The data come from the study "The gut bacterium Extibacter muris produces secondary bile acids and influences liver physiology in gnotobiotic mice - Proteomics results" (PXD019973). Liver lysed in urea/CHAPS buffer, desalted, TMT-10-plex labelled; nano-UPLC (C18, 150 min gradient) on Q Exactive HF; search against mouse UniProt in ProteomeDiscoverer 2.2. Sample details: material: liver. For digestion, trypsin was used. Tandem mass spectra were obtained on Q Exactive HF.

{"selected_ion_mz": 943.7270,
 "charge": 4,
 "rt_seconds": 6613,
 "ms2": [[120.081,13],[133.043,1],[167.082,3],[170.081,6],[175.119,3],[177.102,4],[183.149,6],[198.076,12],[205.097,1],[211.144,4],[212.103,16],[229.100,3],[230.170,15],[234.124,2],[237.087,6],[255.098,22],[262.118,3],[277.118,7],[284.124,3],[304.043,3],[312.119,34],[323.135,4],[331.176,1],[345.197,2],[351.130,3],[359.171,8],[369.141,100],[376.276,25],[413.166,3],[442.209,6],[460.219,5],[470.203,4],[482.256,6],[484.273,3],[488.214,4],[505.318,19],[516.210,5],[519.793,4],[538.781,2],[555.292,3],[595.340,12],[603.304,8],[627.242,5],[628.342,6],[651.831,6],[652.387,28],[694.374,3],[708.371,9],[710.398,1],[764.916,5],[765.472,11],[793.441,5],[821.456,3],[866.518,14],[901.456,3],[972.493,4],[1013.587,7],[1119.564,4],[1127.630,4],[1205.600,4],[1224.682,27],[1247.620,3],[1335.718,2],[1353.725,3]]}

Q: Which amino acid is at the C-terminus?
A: It is arginine (R).

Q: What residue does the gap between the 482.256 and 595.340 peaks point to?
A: Gap 113.084: leucine or isoleucine (L/I), residue mass 113.084.

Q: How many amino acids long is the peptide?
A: 31 residues long.

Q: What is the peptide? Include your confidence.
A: [TMT6plex]-DHLPTPGEEPLILMC[Carbamidomethyl]GPPPMIQFAC[Carbamidomethyl]LPNLER
Probability correct: 99%
Lower-ranked matches: nothing close

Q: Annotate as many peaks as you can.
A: 175.119 y1; 628.342 y5; 901.456 y7; 972.493 y8; 1119.564 y9; 1247.620 y10; 345.197 b1; 482.256 b2; 595.340 b3; 793.441 b5; 538.781 b8^2+; 1205.600 b9; 603.304 b9^2+; 651.831 b10^2+; 708.371 b11^2+; 764.916 b12^2+; 821.456 b13^2+; 120.081 immonium F; 133.043 immonium C(cam); 230.170 tag ion

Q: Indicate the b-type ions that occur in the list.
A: b1, b2, b3, b5, b8, b9, b10, b11, b12 and b13.

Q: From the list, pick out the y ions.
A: y1, y5, y7, y8, y9 and y10.